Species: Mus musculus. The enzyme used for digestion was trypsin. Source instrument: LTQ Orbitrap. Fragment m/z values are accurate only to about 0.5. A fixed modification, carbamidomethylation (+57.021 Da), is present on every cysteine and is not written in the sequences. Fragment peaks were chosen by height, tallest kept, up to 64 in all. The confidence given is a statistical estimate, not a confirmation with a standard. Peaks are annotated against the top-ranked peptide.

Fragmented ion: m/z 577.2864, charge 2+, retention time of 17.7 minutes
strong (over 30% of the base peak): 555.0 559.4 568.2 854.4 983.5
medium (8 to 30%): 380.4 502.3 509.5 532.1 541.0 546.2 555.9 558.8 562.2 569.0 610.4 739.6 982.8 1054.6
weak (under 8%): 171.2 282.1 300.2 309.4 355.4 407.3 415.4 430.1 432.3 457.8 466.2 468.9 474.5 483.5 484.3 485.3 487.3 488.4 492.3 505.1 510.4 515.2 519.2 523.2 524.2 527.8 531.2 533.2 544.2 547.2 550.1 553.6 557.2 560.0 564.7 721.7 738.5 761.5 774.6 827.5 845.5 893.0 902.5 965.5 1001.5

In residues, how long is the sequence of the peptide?
11 amino acid residues.

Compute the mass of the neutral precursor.
Result 1152.558 Da; calc: (m/z − 1.00728) × 2.

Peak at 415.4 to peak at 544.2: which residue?
The separation is 128.8, consistent with glutamate (E) at residue mass 129.0.

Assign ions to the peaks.
ion	m/z
b2	171.2
b3	300.2
y3	309.4
y4	380.4
b4	415.4
y5	509.5
y10(2+)	527.8
b5	544.2
precursor-H2O(2+)	568.2
y6	610.4
y7	739.6
b8	845.5
y8	854.4
b9	902.5
y9-H2O	965.5
y9	983.5
b10	1001.5
y10	1054.6

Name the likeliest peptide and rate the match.
1. VAEDETEAGVK(+6.02), 0.99

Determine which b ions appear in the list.
b2, b3, b4, b5, b8, b9 and b10.

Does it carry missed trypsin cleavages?
None.

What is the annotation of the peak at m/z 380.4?
At m/z 380.4: y4, corresponding to the last 4 residues (AGVK), charge 1+.

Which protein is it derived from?
Amino acid transporter heavy chain SLC3A2 (Slc3a2, P10852), residues 43 to 53.